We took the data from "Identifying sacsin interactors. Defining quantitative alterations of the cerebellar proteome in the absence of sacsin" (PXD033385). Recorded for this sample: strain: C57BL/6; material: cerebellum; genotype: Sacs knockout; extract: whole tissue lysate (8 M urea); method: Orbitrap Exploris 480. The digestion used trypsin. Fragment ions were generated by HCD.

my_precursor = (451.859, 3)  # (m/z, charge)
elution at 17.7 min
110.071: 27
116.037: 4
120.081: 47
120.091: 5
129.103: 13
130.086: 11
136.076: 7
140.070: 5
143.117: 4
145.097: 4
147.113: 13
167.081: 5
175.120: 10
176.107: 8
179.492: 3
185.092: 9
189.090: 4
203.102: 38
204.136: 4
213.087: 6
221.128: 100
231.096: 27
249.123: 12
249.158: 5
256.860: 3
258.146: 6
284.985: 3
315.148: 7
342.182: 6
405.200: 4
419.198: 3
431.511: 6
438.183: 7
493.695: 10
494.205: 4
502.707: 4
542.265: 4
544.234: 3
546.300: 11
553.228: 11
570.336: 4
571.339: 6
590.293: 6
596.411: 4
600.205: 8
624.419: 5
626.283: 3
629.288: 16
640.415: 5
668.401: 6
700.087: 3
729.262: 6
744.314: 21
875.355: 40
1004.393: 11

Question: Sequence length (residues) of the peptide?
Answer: Number of residues: 11.

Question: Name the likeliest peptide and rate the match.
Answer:
1. TFTEMDSHEEK: 99%

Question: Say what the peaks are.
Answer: 147.113 (y(1)) | 405.200 (y(3)) | 203.102 (y(3)^2) | 542.265 (y(4)) | 629.288 (y(5)) | 315.148 (y(5)^2) | 744.314 (y(6)) | 875.355 (y(7)) | 438.183 (y(7)^2) | 1004.393 (y(8)) | 502.707 (y(8)^2) | 553.228 (y(9)^2) | 249.123 (b(2)) | 129.103 (y(1)-H2O) | 130.086 (y(1)-NH3) | 258.146 (y(2)-H2O) | 493.695 (y(8)-H2O^2) | 221.128 (a(2)) | 213.087 (internal TE-H2O) | 231.096 (internal TE) | 110.071 (Imm-H) | 120.081 (Imm-F)

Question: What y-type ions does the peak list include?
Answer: y1, y3, y4, y5, y6, y7, y8 and y9.

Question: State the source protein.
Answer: Coatomer subunit delta (ARCN1, P48444, Homo sapiens), residues 132 to 142 (shared; other genes: 1).

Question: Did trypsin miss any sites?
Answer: Count: 0.